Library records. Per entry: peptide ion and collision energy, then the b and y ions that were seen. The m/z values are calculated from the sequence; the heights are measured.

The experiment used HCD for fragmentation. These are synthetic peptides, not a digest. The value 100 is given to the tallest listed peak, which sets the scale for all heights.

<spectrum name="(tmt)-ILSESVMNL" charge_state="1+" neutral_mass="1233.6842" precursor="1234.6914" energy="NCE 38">
<mz_array>246.145 343.254 377.185 456.338 543.370 672.413 759.445 858.513 989.554 1103.597</mz_array>
<intensity_array>3 100 1 59 39 67 80 23 11 5</intensity_array>
<ann>"y2" "b1" "y3" "b2" "b3" "b4" "b5" "b6" "b7" "b8"</ann>
</spectrum>

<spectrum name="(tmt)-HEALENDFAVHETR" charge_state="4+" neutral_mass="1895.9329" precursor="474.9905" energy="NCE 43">
<mz_array>175.119 184.118 248.639 271.638 276.167 284.158 321.172 340.700 356.690 367.229 405.209 430.225 462.243 496.272 519.756 542.268 567.309 641.337 680.393 712.374 809.435 859.442 974.469 1038.505 1088.512</mz_array>
<intensity_array>24 19 48 34 53 42 5 6 4 100 32 3 3 60 6 47 51 19 9 17 3 7 3 3 1</intensity_array>
<ann>"y1" "b1++" "b2++" "y4++" "y2" "b3++" "y5++" "b4++" "y6++" "b1" "y3" "y7++" "b6++" "b2" "b7++" "y4" "b3" "y5" "b4" "y6" "b5" "y7" "y8" "b7" "y9"</ann>
</spectrum>

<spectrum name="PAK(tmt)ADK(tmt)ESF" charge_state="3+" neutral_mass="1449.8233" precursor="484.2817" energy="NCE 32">
<mz_array>166.086 169.097 253.118 263.681 299.200 356.713 526.355 535.342 599.863 641.874 677.393 739.419 854.446 925.483</mz_array>
<intensity_array>27 20 11 44 23 28 11 15 18 71 100 29 34 29</intensity_array>
<ann>"y1" "b2" "y2" "b3++" "b4++" "b5++" "b3" "b6++" "b7++" "y7++" "y8++" "y4" "y5" "y6"</ann>
</spectrum>

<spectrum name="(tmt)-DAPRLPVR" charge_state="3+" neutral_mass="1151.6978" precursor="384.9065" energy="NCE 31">
<mz_array>175.119 186.124 242.666 274.187 335.198 345.197 369.243 371.240 391.740 404.761 416.234 440.266 484.324 489.800 513.287</mz_array>
<intensity_array>59 9 2 5 37 52 9 58 34 100 47 10 25 24 4</intensity_array>
<ann>"y1" "y3++" "y4++" "y2" "b4++" "b1" "y6++" "y3" "b5++" "y7++" "b2" "b6++" "y4" "b7++" "b3"</ann>
</spectrum>

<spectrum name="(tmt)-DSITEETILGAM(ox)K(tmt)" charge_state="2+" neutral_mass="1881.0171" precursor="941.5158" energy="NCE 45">
<mz_array>345.197 376.276 432.229 523.311 545.313 646.361 651.370 775.404 904.446 1005.494 1118.578 1231.662 1288.683 1359.720</mz_array>
<intensity_array>95 45 100 2 47 30 2 36 39 29 7 3 2 1</intensity_array>
<ann>"b1" "y1" "b2" "y2" "b3" "b4" "y4" "b5" "b6" "b7" "b8" "b9" "b10" "b11"</ann>
</spectrum>